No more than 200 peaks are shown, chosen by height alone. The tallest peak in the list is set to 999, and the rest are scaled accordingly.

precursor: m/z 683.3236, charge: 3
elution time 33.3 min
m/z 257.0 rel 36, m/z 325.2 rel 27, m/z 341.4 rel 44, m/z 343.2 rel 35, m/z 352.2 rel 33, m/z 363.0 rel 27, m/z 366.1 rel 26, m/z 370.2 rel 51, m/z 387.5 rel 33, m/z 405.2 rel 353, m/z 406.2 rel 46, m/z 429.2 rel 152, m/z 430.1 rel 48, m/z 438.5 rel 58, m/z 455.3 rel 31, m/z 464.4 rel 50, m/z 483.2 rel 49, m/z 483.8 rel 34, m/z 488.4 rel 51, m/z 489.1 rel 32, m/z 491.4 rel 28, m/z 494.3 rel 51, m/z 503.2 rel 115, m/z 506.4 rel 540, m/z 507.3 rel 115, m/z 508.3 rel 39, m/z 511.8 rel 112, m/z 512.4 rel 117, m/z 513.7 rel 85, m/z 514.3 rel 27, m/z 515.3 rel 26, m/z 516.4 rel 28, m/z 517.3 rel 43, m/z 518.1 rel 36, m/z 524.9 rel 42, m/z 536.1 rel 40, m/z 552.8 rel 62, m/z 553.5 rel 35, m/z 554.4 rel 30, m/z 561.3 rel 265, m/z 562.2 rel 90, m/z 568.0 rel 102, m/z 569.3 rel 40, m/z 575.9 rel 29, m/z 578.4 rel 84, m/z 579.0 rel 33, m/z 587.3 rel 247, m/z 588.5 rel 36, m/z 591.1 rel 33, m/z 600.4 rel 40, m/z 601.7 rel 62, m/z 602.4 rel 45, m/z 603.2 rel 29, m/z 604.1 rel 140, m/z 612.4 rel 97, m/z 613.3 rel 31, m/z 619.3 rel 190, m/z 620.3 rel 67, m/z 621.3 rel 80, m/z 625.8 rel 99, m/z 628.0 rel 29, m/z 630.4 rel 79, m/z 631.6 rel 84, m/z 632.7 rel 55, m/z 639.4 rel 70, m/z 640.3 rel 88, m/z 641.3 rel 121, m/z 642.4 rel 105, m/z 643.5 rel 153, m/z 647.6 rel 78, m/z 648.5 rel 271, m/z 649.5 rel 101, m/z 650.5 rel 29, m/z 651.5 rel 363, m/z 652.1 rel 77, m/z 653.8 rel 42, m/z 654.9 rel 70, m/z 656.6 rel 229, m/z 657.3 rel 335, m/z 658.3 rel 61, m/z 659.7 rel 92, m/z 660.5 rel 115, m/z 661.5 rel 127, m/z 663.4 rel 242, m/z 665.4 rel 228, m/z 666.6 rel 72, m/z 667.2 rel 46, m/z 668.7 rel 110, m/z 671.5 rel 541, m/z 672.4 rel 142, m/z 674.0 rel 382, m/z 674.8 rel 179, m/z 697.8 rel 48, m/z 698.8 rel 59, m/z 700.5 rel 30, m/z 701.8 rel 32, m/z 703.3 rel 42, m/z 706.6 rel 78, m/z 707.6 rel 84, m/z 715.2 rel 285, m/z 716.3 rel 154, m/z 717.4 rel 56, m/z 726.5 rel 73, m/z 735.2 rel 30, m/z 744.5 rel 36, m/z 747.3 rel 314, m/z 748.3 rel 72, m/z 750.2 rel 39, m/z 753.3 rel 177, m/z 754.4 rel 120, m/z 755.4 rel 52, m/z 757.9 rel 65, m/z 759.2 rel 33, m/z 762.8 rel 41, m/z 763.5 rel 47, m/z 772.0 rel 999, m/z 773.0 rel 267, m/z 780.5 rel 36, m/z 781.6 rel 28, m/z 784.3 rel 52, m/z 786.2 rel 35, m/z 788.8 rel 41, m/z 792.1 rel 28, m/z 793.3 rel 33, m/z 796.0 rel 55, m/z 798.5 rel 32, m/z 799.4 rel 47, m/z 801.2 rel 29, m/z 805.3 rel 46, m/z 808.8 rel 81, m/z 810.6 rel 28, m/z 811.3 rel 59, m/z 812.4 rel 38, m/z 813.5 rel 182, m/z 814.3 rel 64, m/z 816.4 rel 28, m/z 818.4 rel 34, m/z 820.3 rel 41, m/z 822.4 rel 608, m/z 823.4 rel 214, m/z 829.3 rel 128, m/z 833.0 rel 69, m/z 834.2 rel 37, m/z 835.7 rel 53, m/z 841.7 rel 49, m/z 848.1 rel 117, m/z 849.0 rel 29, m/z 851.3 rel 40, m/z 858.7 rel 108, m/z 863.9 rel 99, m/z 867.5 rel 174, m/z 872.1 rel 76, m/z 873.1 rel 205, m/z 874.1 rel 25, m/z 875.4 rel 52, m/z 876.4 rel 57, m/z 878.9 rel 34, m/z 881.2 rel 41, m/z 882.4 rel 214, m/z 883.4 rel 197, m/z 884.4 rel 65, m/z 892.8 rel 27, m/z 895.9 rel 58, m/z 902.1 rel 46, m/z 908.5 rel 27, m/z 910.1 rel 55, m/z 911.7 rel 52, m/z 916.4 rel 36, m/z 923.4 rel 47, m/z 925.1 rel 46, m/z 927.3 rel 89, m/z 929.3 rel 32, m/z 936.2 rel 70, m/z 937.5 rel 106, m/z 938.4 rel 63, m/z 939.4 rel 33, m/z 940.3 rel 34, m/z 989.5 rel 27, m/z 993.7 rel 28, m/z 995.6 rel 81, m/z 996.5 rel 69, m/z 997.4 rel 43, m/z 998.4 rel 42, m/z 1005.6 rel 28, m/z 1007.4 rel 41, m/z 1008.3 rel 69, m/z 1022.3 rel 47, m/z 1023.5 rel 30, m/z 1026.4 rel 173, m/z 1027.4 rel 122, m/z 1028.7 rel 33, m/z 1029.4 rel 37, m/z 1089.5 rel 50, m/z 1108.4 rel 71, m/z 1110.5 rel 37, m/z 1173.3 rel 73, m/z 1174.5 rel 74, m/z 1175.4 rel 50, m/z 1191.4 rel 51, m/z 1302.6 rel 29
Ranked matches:
  DDESHTLEVFQQITTER [0.99]
Mods: none
Precursor mass error: -0.2 ppm
Share of listed intensity explained: 34%
Backbone bonds with an ion: 10 of 16
Explained peaks:
405.2: y3
406.2: y3 13C
429.2: b4-H2O
430.1: b4-H2O 13C
506.4: y4
507.3: y4 13C
511.8: y8++
561.3: y9++
578.4: b10-H2O++
587.3: b10++
619.3: y5
620.3: y5 13C
625.8: y10++
651.5: b11++
657.3: a6
715.2: b12++
747.3: y6
748.3: y6 13C
772.0: b13++
813.5: b14-H2O++
822.4: b14++
863.9: b15-H2O++
873.1: b15++
875.4: y7
927.3: b8
937.5: b16++
1026.4: b9
1027.4: b9 13C

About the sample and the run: The sample is from Eubacterium limosum. Conditions of this sample: strain: ATCC 8486; genome: CP019962.1; material: cells; treatment: gamma-butyrobetaine as growth substrate; dose: 50 mM; medium: defined anaerobic low salt medium. Cleavage enzyme: trypsin. Source instrument: Orbitrap Fusion. Fragment masses are of low resolution, good to about 0.5 m/z.